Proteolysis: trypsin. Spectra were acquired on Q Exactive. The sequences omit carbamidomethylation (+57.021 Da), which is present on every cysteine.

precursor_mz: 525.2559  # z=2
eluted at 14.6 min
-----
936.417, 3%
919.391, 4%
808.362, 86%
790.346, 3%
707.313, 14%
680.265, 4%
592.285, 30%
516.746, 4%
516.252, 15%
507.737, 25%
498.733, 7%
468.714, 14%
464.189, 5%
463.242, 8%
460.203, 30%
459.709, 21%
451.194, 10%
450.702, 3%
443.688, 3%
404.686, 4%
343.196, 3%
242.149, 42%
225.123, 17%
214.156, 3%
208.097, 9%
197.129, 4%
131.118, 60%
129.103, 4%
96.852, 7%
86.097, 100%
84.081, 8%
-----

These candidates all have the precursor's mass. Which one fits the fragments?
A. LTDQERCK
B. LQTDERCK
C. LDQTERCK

(B)

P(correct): 0.99
Fragment matches: 84.081 Imm-K-NH3, 86.097 Imm-L/I, 129.103 y1-H2O, 214.156 a2, 225.123 b2-NH3, 242.149 b2, 343.196 b3, 404.686 y6 2+, 443.688 b7-NH3 2+, 459.709 y7-H2O 2+, 460.203 y7-NH3 2+, 463.242 y3, 468.714 y7 2+, 516.252 p-H2O 2+, 516.746 p-NH3 2+, 592.285 y4, 707.313 y5, 790.346 y6-H2O, 808.362 y6, 919.391 y7-NH3, 936.417 y7